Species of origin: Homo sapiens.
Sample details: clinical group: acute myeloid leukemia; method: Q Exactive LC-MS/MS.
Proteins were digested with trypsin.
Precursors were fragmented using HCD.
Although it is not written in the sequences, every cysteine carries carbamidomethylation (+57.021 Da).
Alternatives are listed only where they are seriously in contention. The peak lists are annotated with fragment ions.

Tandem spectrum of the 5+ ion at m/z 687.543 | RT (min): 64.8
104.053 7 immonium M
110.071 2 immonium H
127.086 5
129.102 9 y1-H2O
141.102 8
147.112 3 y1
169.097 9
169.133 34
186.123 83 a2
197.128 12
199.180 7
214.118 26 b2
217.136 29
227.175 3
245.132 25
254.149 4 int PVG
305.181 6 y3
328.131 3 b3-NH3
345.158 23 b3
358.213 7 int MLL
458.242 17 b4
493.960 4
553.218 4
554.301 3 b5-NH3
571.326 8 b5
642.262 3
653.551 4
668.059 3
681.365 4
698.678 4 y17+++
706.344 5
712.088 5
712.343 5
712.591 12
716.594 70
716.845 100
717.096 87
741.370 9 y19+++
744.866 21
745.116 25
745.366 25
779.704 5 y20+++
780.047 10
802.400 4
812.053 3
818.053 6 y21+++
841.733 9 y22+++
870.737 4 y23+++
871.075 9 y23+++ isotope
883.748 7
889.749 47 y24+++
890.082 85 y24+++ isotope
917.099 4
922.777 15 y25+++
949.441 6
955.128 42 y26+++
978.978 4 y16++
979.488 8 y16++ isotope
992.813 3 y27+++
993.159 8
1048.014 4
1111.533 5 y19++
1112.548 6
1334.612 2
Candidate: NVMLLPVGSADDGAHSQNEKLNRYNYIEGTK
Estimated probability: 0.99
Other possibilities: none in contention
Modifications: none | Chemical formula: C147H233N43O50S | Monoisotopic mass: 3432.6732 Da | Cleavages seen: 15 of 30 | Source protein: Cytosolic non-specific dipeptidase (CNDP2, Q96KP4) | Position in protein: 431-461